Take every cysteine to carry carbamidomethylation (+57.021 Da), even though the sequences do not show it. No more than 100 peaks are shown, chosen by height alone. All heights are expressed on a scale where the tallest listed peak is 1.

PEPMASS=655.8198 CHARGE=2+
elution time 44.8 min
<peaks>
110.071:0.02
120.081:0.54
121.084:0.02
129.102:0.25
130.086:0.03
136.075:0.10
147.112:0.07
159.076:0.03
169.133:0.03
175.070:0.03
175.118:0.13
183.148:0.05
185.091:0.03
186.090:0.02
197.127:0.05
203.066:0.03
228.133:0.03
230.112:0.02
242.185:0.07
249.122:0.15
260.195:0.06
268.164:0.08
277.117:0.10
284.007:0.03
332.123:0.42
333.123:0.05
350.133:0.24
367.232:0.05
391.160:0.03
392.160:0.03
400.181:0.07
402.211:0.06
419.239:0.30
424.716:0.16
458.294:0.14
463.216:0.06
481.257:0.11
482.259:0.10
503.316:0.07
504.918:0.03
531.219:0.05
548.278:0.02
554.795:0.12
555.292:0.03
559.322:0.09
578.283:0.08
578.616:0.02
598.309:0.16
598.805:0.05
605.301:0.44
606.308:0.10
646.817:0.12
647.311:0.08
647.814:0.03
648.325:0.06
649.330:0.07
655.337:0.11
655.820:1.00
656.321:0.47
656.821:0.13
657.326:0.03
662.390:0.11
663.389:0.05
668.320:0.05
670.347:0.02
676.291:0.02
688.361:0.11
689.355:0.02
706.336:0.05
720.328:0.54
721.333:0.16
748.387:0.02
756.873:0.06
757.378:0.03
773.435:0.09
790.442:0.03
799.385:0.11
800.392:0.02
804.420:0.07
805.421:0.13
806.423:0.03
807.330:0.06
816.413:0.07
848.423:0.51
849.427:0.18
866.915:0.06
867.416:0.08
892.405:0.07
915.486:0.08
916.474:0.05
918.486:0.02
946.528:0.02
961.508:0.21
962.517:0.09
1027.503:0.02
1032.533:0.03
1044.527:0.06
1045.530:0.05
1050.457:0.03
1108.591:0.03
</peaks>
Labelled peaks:
y1+ 175.12
y3+ 419.24
y4+ 548.28
y5+ 605.30
y6+ 720.33
y7+ 848.42
y7++ 424.72
y8+ 961.51
y8++ 481.26
y9++ 554.80
y10++ 598.31
b2+ 203.07
b3+ 350.13
b4+ 463.22
b6+ 706.34
b8+ 892.41
y3-NH3+ 402.21
b3-H2O+ 332.12
a2+ 175.07
precursor-H2O++ 646.82
precursor++ 655.82
LK internal 242.19
immonium F 120.08
immonium F M+1 121.08
b3-H2O+ M+1 333.12
y9++ M+1 555.29
y10++ M+1 598.81
y5+ M+1 606.31
precursor++ M+1 656.32
precursor++ M+2 656.82
precursor++ M+3 657.33
y6+ M+1 721.33
y7+ M+1 849.43
y8+ M+1 962.52
Rank 1: DSFLKDGQ(deam)PFR (prob. 99%)
Mods: deamidation on Q8; Chemical formula: C59H87N15O19; Mass error: -4.0 ppm

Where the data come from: Sample species: Homo sapiens. The proteins underwent trypsin digestion. The technique used to fragment the peptides was HCD.